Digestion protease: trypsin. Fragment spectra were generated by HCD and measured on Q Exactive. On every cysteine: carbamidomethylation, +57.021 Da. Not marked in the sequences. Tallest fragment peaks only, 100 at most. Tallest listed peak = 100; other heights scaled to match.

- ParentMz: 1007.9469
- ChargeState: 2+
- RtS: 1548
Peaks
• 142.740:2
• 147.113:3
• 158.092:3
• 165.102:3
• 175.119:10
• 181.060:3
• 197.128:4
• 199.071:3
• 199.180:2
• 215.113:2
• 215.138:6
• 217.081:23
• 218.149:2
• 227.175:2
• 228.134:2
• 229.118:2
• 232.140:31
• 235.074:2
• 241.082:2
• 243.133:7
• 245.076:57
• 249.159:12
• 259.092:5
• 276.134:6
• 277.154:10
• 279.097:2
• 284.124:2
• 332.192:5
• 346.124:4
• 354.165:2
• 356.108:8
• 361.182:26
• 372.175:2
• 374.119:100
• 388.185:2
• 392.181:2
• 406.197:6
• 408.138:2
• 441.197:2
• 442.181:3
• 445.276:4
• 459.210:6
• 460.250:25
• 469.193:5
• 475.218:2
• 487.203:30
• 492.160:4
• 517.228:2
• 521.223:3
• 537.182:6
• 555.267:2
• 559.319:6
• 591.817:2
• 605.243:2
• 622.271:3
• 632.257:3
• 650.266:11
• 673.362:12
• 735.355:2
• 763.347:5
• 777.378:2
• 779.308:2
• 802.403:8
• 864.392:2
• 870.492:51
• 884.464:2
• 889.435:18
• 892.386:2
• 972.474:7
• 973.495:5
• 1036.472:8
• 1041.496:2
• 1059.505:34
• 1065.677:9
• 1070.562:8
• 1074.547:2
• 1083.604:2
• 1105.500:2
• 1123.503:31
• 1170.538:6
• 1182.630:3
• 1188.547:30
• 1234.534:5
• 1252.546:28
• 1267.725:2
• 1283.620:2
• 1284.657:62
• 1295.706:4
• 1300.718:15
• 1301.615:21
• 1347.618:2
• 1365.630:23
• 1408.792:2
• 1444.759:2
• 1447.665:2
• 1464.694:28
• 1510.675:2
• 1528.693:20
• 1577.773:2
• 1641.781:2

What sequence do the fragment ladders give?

Precursor m/z 1007.9469, charge 2+, neutral mass 2013.879 Da.

y ions in order from the C-terminus, measured from water plus a proton (19.018):
y1 175.119: +156.101 = R
y2 232.140: +57.021 = G
y3 361.182: +129.042 = E
y4 460.250: +99.068 = V
y5 559.319: +99.069 = V
y6 673.362: +114.043 = N
y7 802.403: +129.041 = E
y8 889.435: +87.032 = S
y9 1036.472: +147.037 = M(+15.99)
y10 1123.503: +87.031 = S
y11 1252.546: +129.043 = E
y12 1365.630: +113.084 = L/I
y13 1528.693: +163.063 = Y
y14 1641.781: +113.088 = L/I
The gap from the last y ion to the whole peptide (MH+) is 373.11, which corresponds to an open gap

The b ions, taken from the N-terminus, build up from a proton (1.007):
b2 245.076: +244.069 = possibly D + E, or M(+15.99) + P (order not shown)
b3 374.119: +129.043 = E
b4 487.203: +113.084 = L/I
b5 650.266: +163.063 = Y
b6 763.347: +113.081 = L/I
b7 892.386: +129.039 = E

Combined: <gap 244.069>ELYLESM(+15.99)SENVVEGR. These steps give only the mass of each gap. Read L as L or I.

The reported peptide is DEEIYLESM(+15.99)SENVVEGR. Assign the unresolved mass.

The gap of 244.069 is DE, calculated 244.070.
Whole peptide: calculated 2013.884 Da, measured 2013.879.

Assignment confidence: 99%
Assignments: y1-NH3 (158.092), y1 (175.119), y2-NH3 (215.113), EI-CO internal (215.138), a2 (217.081), VE internal (229.118), y2 (232.140), SM(+15.99) internal (235.074), EE-H2O internal (241.082), EI internal (243.133), b2 (245.076), IY-CO internal (249.159), EE internal (259.092), IY internal (277.154), a3 (346.124), EEI-H2O internal (354.165), b3-H2O (356.108), y3 (361.182), EEI internal (372.175), b3 (374.119), EIY-H2O internal (388.185), EIY internal (406.197), a4 (459.210), y4 (460.250), b4-H2O (469.193), b4 (487.203), y5 (559.319), a5 (622.271), b5-H2O (632.257), b5 (650.266), y6 (673.362), a6 (735.355), b6 (763.347), y7 (802.403), a7 (864.392), y8 (889.435), b7 (892.386), y9-CH4SO (972.474), y9 (1036.472), y10-CH4SO (1059.505), y10-H2O (1105.500), y10 (1123.503), y11-CH4SO (1188.547), y11-H2O (1234.534), y11 (1252.546), y12-H2O (1347.618), y12 (1365.630), y13-CH4SO (1464.694), y13-H2O (1510.675), y13 (1528.693), y14-CH4SO (1577.773), y14 (1641.781)